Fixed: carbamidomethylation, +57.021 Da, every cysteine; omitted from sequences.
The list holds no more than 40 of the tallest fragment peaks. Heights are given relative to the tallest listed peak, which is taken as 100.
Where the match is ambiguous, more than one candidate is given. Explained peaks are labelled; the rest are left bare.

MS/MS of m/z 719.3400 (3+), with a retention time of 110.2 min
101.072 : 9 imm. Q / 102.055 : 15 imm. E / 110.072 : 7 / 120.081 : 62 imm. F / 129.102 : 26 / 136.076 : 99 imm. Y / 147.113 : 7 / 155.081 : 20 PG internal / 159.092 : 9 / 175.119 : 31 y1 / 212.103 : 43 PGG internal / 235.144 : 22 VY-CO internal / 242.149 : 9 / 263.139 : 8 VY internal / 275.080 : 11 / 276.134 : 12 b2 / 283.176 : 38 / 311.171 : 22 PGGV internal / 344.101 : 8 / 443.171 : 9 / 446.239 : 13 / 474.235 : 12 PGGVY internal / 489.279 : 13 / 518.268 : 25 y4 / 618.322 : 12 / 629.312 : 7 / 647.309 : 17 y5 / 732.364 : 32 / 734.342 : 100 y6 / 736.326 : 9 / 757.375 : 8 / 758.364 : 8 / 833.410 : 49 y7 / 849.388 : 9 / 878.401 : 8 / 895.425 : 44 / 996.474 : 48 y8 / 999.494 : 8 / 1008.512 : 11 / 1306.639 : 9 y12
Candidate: FQN[+0.9840]CSVLPGGVYVSETQNR
Est. probability: 80%
Could also be: FQNCSVLPGGVYVSETQNR at M+1 [10%]

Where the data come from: This sample is of Homo sapiens origin. The sample: material: peripheral blood mononuclear cells; treatment: untreated control; extract: nuclear proteins; method: Q Exactive LC-MS/MS. The peptides come from proteins digested with trypsin. Spectra were acquired by HCD fragmentation.